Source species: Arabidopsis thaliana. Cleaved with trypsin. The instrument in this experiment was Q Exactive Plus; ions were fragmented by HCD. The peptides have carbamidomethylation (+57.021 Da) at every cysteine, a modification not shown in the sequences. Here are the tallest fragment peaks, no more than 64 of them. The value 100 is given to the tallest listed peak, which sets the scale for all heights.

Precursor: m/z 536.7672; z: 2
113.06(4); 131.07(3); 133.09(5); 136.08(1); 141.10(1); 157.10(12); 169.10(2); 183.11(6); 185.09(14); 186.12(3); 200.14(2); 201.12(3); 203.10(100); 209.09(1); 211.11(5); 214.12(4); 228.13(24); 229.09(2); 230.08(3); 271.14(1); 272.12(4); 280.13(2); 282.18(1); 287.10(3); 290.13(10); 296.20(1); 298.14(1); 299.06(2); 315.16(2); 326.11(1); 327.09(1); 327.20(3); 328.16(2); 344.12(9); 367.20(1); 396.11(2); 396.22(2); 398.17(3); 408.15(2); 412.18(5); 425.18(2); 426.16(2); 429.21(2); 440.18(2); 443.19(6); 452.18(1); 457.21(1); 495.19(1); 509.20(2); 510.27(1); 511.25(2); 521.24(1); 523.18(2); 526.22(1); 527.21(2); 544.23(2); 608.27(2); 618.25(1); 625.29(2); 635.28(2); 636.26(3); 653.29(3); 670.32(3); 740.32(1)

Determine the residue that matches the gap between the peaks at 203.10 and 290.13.
Spacing 87.03 -> serine (S), residue mass 87.03.

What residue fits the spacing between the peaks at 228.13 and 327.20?
Measured gap 99.07 versus residue mass 99.07: a match to valine (V).

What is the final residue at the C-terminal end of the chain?
Serine (S).

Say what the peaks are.
203.10 y2, 228.13 b2, 185.09 y2-18, 157.10 int VG, 290.13 y3, 344.12 int GGND, 183.11 int IS-18, 211.11 b2-17, 272.12 y3-18, 214.12 int NV, 327.20 b3, 670.32 b7, 201.12 int IS, 653.29 b7-17, 230.08 int ND, 186.12 int NV-28, 287.10 int GND, 229.09 int GGN, 328.16 int NVGG, 200.14 a2, 271.14 int NVG, 367.20 b4-17

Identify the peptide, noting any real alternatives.
LNVGGNDISPS
Probability: 0.99
Close rivals: nothing close

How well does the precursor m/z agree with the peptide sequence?
Theory gives m/z 536.7671; the error is then +0.2 ppm.

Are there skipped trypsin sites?
No missed sites.

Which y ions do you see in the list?
y2 and y3.